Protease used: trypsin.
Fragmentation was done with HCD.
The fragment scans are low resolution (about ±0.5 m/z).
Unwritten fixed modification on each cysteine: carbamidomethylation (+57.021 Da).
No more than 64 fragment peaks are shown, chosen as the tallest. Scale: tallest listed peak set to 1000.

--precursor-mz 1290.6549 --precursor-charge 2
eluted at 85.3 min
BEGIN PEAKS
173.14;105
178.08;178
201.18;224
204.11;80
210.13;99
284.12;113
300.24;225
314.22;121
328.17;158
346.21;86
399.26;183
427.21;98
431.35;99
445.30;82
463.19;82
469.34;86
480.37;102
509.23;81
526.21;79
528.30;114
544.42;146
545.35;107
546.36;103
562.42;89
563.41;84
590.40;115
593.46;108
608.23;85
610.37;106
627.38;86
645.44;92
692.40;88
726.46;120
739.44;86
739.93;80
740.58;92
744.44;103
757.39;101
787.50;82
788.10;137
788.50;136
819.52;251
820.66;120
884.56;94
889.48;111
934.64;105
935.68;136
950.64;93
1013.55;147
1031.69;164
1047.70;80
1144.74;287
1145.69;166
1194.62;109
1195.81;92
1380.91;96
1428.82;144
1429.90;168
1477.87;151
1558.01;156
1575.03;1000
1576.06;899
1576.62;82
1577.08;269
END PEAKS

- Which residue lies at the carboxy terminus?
  The residue is lysine (K).

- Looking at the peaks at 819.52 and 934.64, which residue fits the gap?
  The spacing of 115.12 matches aspartate (D), whose residue mass is 115.03.

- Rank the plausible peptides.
  SLVVDETYVPPPFSDDKFIFHK (prob. 99%)

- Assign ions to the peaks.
  1575.03  y13+
1576.06  y13+ iso1
819.52  y6+
300.24  b3+
201.18  b2+
399.26  b4+
1477.87  y12+
544.42  y4+
788.10  y13++
726.46  b7-H2O+
820.66  y6+ iso1
284.12  y2+
889.48  b8-H2O+
173.14  a2+
934.64  y7+
744.44  b7+
431.35  y3+
739.44  y12++
526.21  y4-H2O+